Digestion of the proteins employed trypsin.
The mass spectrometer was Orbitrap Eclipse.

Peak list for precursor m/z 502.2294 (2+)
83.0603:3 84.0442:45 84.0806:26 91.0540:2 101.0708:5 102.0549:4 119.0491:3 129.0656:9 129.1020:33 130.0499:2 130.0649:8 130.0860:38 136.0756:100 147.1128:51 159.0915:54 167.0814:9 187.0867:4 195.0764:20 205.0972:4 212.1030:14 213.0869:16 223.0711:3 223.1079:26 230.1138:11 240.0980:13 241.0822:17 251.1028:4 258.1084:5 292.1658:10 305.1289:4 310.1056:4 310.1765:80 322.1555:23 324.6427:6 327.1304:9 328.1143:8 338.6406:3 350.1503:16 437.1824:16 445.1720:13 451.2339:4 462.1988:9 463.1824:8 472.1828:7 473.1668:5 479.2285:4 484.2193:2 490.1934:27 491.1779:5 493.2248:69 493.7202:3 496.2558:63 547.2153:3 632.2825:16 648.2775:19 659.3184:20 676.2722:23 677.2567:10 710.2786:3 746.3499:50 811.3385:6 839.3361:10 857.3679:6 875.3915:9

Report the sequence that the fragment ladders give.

The uncharged mass of the precursor at m/z 502.2294 (2+) is 1002.444 Da.

From the C-terminus, the y series, with water plus one proton (19.018) as its origin:
y1 147.1128: +128.0950 = K
y2 310.1765: +163.0637 = Y
y3 496.2558: +186.0793 = W
y4 659.3184: +163.0626 = Y
y5 746.3499: +87.0315 = S
y6 875.3915: +129.0416 = E
Delta (MH+ - last y): 128.06 = Q

Matched peptide: QESYWYK. Calculated mass: 1002.445 Da.

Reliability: 0.99
Ion assignments: {"136.0756": "imm. Y", "310.1765": "y2", "493.2248": "p-18^2", "496.2558": "y3", "159.0915": "imm. W", "147.1128": "y1", "746.3499": "y5", "84.0442": "imm. E-18", "130.0860": "y1-17", "129.1020": "y1-18", "490.1934": "b4-18", "223.1079": "int(SY-28)", "84.0806": "imm. K-17", "322.1555": "int(YW-28)", "676.2722": "b5-18", "659.3184": "y4", "241.0822": "b2-17", "437.1824": "int(SYW)", "350.1503": "int(YW)", "240.0980": "b2-18", "230.1138": "a2", "839.3361": "b6-18", "292.1658": "y2-18", "677.2567": "b5-17", "875.3915": "y6", "327.1304": "b3-18", "328.1143": "b3-17", "101.0708": "a1", "258.1084": "b2", "491.1779": "b4-17", "251.1028": "int(SY)", "479.2285": "y3-17", "102.0549": "imm. E", "493.7202": "p-17^2"}